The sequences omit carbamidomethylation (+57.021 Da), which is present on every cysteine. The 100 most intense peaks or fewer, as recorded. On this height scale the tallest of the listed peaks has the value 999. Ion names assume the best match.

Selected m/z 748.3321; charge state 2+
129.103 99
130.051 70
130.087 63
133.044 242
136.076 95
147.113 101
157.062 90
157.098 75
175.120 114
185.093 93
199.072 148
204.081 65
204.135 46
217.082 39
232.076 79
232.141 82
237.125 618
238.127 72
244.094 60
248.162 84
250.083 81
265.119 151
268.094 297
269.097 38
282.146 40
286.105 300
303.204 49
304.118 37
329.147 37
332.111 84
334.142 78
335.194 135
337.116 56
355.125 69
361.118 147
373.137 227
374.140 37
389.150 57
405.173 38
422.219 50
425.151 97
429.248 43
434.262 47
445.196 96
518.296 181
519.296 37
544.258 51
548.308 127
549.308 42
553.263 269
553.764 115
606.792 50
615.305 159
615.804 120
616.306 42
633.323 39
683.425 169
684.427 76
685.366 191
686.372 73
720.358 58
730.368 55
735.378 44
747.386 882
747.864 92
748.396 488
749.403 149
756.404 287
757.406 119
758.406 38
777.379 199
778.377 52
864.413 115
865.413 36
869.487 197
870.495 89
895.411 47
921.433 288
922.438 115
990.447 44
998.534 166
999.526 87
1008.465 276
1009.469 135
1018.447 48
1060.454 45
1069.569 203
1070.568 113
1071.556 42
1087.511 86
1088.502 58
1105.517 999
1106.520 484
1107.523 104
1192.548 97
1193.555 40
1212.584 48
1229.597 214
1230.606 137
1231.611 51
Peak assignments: 175.12 (y1), 518.30 (y4), 633.32 (y5), 720.36 (y6), 777.38 (y7), 864.41 (y8), 921.43 (y9), 1008.47 (y10), 1105.52 (y11), 553.26 (y11^2), 1192.55 (y12), 130.05 (b1), 217.08 (b2), 304.12 (b3), 990.45 (y10-H2O), 1087.51 (y11-H2O), 544.26 (y11-H2O^2), 199.07 (b2-H2O), 286.11 (b3-H2O), 373.14 (b4-H2O), 329.15 (int SPSG), 374.14 (b4-H2O+i), 519.30 (y4+i), 553.76 (y11^2+i), 778.38 (y7+i), 865.41 (y8+i), 922.44 (y9+i), 1009.47 (y10+i), 1106.52 (y11+i), 1107.52 (y11+2i), 1193.56 (y12+i)
ID: [Acetyl]-SSSSPSGSGSDLTER, confident, 99%
Elemental formula: C57H94N18O29
Mass error: +4.2 ppm
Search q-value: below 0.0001
Precursor neutral mass: 1494.650 Da
Residues the ladder does not order: L12-E14

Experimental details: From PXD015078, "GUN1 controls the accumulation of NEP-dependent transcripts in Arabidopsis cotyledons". Sampled organism(s): Arabidopsis thaliana. The proteins underwent trypsin digestion. Which instrument? Q Exactive.